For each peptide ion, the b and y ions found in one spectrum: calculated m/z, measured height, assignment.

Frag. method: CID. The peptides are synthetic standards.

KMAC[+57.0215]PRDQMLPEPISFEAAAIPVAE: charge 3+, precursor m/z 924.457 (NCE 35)
```text
260.143 1 <b2>
318.166 2 <y3>
415.219 160 <y4>
430.199 6 <b7++>
491.210 2 <b4>
494.229 2 <b8++>
528.303 21 <y5>
559.749 2 <b9++>
588.263 3 <b5>
599.340 6 <y6>
616.291 26 <b10++>
670.377 9 <y7>
729.339 25 <b12++>
741.414 10 <y8>
744.364 14 <b6>
834.407 32 <b14++>
870.457 34 <y9>
877.923 18 <b15++>
951.457 7 <b16++>
987.450 2 <b8>
1015.978 18 <b17++>
1017.525 7 <y10>
1051.497 14 <b18++>
1087.016 24 <b19++>
1092.554 1 <y20++>
1104.557 8 <y11>
1118.490 5 <b9>
1122.534 105 <b20++>
1179.076 999 <b21++>
1217.641 5 <y12>
1221.096 4 <y22++>
1231.574 12 <b10>
1256.614 16 <y23++>
1277.137 67 <b23++>
1312.655 27 <b24++>
1314.694 9 <y13>
1328.627 2 <b11>
1457.670 2 <b12>
1540.789 9 <y15>
1554.723 1 <b13>
1653.873 1 <y16>
```

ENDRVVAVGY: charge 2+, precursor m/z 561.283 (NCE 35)
```text
182.081 136 <y1>
239.103 640 <y2>
244.093 2 <b2>
338.171 134 <y3>
357.182 7 <b6++>
359.120 1 <b3>
382.227 1 <y7++>
392.701 59 <b7++>
409.208 168 <y4>
442.235 290 <b8++>
470.746 268 <b9++>
508.277 37 <y5>
515.221 10 <b4>
607.345 7 <y6>
614.289 40 <b5>
713.358 273 <b6>
763.446 21 <y7>
784.395 295 <b7>
878.473 9 <y8>
883.463 999 <b8>
940.485 138 <b9>
992.516 1 <y9>
```

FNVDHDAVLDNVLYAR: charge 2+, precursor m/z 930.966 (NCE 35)
```text
262.119 8 <b2>
361.187 11 <b3>
409.219 124 <y3>
476.214 32 <b4>
482.267 4 <y8++>
506.248 4 <b9++>
522.303 138 <y4>
567.319 9 <y10++>
613.273 186 <b5>
621.372 62 <y5>
670.318 17 <b12++>
693.362 421 <y12++>
728.300 361 <b6>
735.415 670 <y6>
750.876 177 <y13++>
799.337 329 <b7>
800.410 251 <y14++>
808.391 8 <b14++>
850.442 431 <y7>
857.431 107 <y15++>
898.405 544 <b8>
963.526 999 <y8>
1011.489 198 <b9>
1062.594 511 <y9>
1126.516 379 <b10>
1133.631 719 <y10>
1240.559 48 <b11>
1248.658 713 <y11>
1339.628 122 <b12>
1385.717 247 <y12>
1452.712 154 <b13>
1500.744 146 <y13>
1599.812 20 <y14>
1615.775 70 <b14>
1686.812 69 <b15>
1713.855 1 <y15>
```

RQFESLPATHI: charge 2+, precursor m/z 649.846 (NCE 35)
```text
269.161 248 <y2>
285.167 9 <b2>
326.195 13 <y6++>
370.208 92 <y3>
381.201 6 <b6++>
429.727 9 <b7++>
432.235 18 <b3>
434.232 10 <y8++>
441.246 21 <y4>
465.246 26 <b8++>
507.766 10 <y9++>
515.769 41 <b9++>
538.298 460 <y5>
561.278 266 <b4>
584.299 999 <b10++>
738.414 42 <y7>
761.394 659 <b6>
858.447 26 <b7>
867.457 12 <y8>
929.484 253 <b8>
1014.525 12 <y9>
1030.532 653 <b9>
1142.584 10 <y10>
1167.591 18 <b10>
```

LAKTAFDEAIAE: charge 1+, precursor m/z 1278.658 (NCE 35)
```text
403.219 1 <y4>
414.271 5 <b4>
485.308 20 <b5>
532.261 2 <y5>
632.377 73 <b6>
647.288 32 <y6>
747.404 143 <b7>
794.357 7 <y7>
865.394 5 <y8>
876.446 357 <b8>
947.483 391 <b9>
966.441 12 <y9>
1060.567 999 <b10>
1094.536 85 <y10>
1131.604 650 <b11>
1165.573 6 <y11>
```

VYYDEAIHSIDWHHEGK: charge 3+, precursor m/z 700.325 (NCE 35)
```text
204.134 3 <y2>
263.139 52 <b2>
304.151 2 <y5++>
333.177 6 <y3>
397.191 35 <y6++>
426.202 9 <b3>
454.704 6 <y7++>
470.236 14 <y4>
496.230 6 <b8++>
511.246 5 <y8++>
541.229 6 <b4>
554.762 11 <y9++>
596.288 4 <b10++>
607.295 28 <y5>
623.292 28 <y10++>
653.801 7 <b11++>
670.272 11 <b5>
679.834 26 <y11++>
715.352 23 <y12++>
741.309 8 <b6>
779.873 51 <y13++>
793.374 31 <y6>
815.370 9 <b13++>
837.387 162 <y14++>
854.393 9 <b7>
883.900 10 <b14++>
908.401 19 <y7>
918.919 999 <y15++>
948.421 51 <b15++>
976.932 8 <b16++>
1000.450 142 <y16++>
1021.485 4 <y8>
1078.484 2 <b9>
1108.517 10 <y9>
1191.568 2 <b10>
1245.576 8 <y10>
1306.595 20 <b11>
1358.660 1 <y11>
1492.674 1 <b12>
```

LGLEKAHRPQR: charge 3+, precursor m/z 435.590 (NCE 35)
```text
152.092 3 <y2++>
171.113 50 <b2>
175.119 16 <y1>
271.171 2 <b5++>
278.669 27 <y4++>
284.197 25 <b3>
347.199 78 <y5++>
375.219 1 <b7++>
382.717 134 <y6++>
400.230 54 <y3>
413.239 34 <b4>
446.765 319 <y7++>
453.269 51 <b8++>
511.286 532 <y8++>
541.334 6 <b5>
556.331 2 <y4>
565.825 50 <b10++>
567.828 416 <y9++>
596.339 999 <y10++>
612.372 9 <b6>
693.390 2 <y5>
749.430 6 <b7>
764.427 1 <y6>
892.522 1 <y7>
905.532 1 <b8>
```

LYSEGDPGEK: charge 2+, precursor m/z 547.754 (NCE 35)
```text
273.132 11 <y5++>
276.155 29 <y2>
277.155 251 <b2>
333.177 7 <y3>
364.187 61 <b3>
366.164 5 <y7++>
409.680 70 <y8++>
430.230 311 <y4>
491.212 169 <y9++>
493.229 74 <b4>
602.278 209 <y6>
665.278 202 <b6>
731.321 101 <y7>
762.330 15 <b7>
818.353 999 <y8>
819.352 308 <b8>
948.395 136 <b9>
981.416 35 <y9>
```

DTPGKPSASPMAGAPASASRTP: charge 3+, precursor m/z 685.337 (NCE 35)
```text
217.082 19 <b2>
217.118 19 <y2>
250.129 2 <b5++>
266.148 2 <y5++>
314.135 3 <b3>
342.172 8 <b7++>
345.182 5 <y7++>
371.156 5 <b4>
373.219 27 <y3>
393.709 153 <y8++>
421.206 4 <b9++>
429.227 17 <y9++>
457.738 13 <y10++>
460.251 66 <y4>
469.733 8 <b10++>
493.257 13 <y11++>
499.251 23 <b5>
531.289 44 <y5>
535.253 14 <b11++>
570.771 83 <b12++>
596.304 15 <b6>
599.282 68 <b13++>
607.303 99 <y13++>
618.321 85 <y6>
634.801 422 <b14++>
650.819 18 <y14++>
689.358 10 <y7>
718.846 36 <b16++>
729.854 5 <y16++>
754.373 23 <b8>
762.362 62 <b17++>
778.380 18 <y17++>
786.410 363 <y8>
797.880 87 <b18++>
841.396 97 <b19++>
841.405 97 <b9>
842.428 25 <y18++>
857.448 18 <y9>
914.469 44 <y10>
919.447 317 <b20++>
919.465 317 <y20++>
938.458 14 <b10>
969.971 999 <b21++>
969.989 999 <y21++>
985.506 7 <y11>
1069.498 11 <b11>
1116.547 2 <y12>
1140.535 12 <b12>
1197.557 5 <b13>
1213.599 1 <y13>
1268.594 105 <b14>
1300.631 1 <y14>
```

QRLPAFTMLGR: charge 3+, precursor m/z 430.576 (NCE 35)
```text
143.087 4 <b2++>
173.116 52 <y3++>
175.119 323 <y1>
232.140 77 <y2>
238.636 33 <y4++>
248.156 17 <b4++>
283.674 42 <b5++>
285.167 51 <b2>
289.160 336 <y5++>
345.224 999 <y3>
357.208 143 <b6++>
362.694 58 <y6++>
398.213 214 <y7++>
398.251 214 <b3>
407.732 170 <b7++>
473.252 75 <b8++>
476.265 106 <y4>
495.304 56 <b4>
503.281 11 <y9++>
529.794 139 <b9++>
558.305 162 <b10++>
566.341 104 <b5>
577.313 123 <y5>
713.409 79 <b6>
724.381 15 <y6>
795.418 34 <y7>
814.457 21 <b7>
945.497 4 <b8>
```

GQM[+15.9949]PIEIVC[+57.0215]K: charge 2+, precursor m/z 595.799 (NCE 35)
```text
186.087 87 <b2>
307.143 51 <y2>
324.673 3 <y5++>
333.123 235 <b3>
381.215 2 <y6++>
406.212 97 <y3>
430.175 3 <b4>
503.259 583 <y8++>
519.296 75 <y4>
543.260 53 <b5>
567.288 27 <y9++>
648.339 74 <y5>
672.302 44 <b6>
761.423 18 <y6>
785.386 73 <b7>
858.475 999 <y7>
884.455 89 <b8>
1005.511 249 <y8>
1044.485 58 <b9>
```

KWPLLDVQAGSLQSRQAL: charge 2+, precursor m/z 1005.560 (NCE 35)
```text
315.182 34 <b2>
331.198 6 <y3>
412.234 5 <b3>
480.267 25 <y9++>
487.299 60 <y4>
525.318 30 <b4>
526.300 13 <b9++>
574.331 192 <y5>
579.815 11 <y11++>
598.327 6 <b11++>
629.349 18 <y12++>
638.402 72 <b5>
702.389 159 <y6>
743.405 29 <y14++>
753.429 283 <b6>
762.414 12 <b14++>
815.473 109 <y7>
840.465 161 <b15++>
848.473 999 <y16++>
852.498 175 <b7>
902.505 146 <y8>
904.494 170 <b16++>
940.013 530 <b17++>
941.513 775 <y17++>
959.527 526 <y9>
980.556 144 <b8>
1030.564 418 <y10>
1051.594 160 <b9>
1108.615 50 <b10>
1158.623 473 <y11>
1195.647 64 <b11>
1257.691 777 <y12>
1308.731 78 <b12>
1372.718 448 <y13>
1436.790 92 <b13>
1485.802 222 <y14>
1523.822 43 <b14>
1598.886 41 <y15>
1679.923 17 <b15>
1695.939 664 <y16>
1882.018 17 <y17>
```

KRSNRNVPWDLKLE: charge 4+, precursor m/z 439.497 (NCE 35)
```text
143.105 1 <b2++>
148.060 21 <y1>
195.123 3 <y3++>
251.665 49 <y4++>
252.812 4 <b6+++>
261.145 27 <y2>
285.203 63 <b2>
285.835 35 <b7+++>
309.179 178 <y5++>
318.186 310 <b8+++>
321.693 5 <b5++>
378.715 24 <b6++>
380.212 999 <b9+++>
389.239 169 <y3>
402.219 2 <y6++>
418.555 910 <b10+++>
423.903 12 <y10+++>
428.249 262 <b7++>
450.745 79 <y7++>
456.249 57 <b11+++>
461.917 7 <y11+++>
476.775 43 <b8++>
486.278 4 <b4>
498.948 21 <b12+++>
500.279 7 <y8++>
502.324 453 <y4>
536.642 121 <b13+++>
542.962 42 <y13+++>
557.301 2 <y9++>
569.815 172 <b9++>
617.350 680 <y5>
627.329 120 <b10++>
635.351 3 <y10++>
642.379 1 <b5>
683.871 26 <b11++>
692.373 5 <y11++>
735.889 1 <y12++>
747.918 17 <b12++>
803.430 56 <y6>
804.460 28 <b13++>
855.491 1 <b7>
900.483 3 <y7>
```

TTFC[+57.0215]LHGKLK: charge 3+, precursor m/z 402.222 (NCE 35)
```text
147.113 4 <y1>
203.103 205 <b2>
223.160 1 <y4++>
260.197 3 <y2>
291.690 3 <y5++>
348.232 9 <y6++>
350.171 9 <b3>
380.676 21 <b6++>
409.187 1 <b7++>
428.247 1 <y7++>
445.313 12 <y4>
473.234 7 <b8++>
501.781 999 <y8++>
510.202 5 <b4>
529.776 26 <b9++>
552.305 180 <y9++>
582.372 4 <y5>
623.286 1 <b5>
695.456 4 <y6>
855.487 1 <y7>
945.461 1 <b8>
```